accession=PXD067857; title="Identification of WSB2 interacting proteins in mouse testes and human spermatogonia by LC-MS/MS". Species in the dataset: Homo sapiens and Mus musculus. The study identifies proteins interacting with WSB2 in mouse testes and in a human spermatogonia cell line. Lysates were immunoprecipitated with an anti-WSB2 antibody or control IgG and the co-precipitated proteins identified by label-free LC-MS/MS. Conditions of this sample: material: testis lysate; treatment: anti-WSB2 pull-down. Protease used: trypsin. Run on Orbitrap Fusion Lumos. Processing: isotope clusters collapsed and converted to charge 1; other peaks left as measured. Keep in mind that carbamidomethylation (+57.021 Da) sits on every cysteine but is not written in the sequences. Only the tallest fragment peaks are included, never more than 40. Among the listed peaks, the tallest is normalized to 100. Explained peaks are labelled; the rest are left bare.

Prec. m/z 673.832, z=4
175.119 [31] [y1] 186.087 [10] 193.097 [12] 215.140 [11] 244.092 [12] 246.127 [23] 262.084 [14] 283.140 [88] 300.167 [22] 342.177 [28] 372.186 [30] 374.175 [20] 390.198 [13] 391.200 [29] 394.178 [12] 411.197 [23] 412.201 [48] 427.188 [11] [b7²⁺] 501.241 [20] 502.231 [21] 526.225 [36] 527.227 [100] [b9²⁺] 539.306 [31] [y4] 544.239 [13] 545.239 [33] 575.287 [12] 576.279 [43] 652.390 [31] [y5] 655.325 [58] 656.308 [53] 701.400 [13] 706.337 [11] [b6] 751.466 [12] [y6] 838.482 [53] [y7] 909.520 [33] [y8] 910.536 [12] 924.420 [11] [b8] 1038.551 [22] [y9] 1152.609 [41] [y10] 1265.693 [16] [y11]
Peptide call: FSKVEDM(ox)AELTCLNEASVLHNLR
Estimated confidence: 0.99
Mods: oxidation on M7; Elemental formula: C114H186N32O39S2; Calculated monoisotopic mass: 2691.2996 Da; Matched intensity: 36%; Bond coverage: 13 of 22; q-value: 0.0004; Stretches of unproven order: F1-D6, L10-C12, H20-L22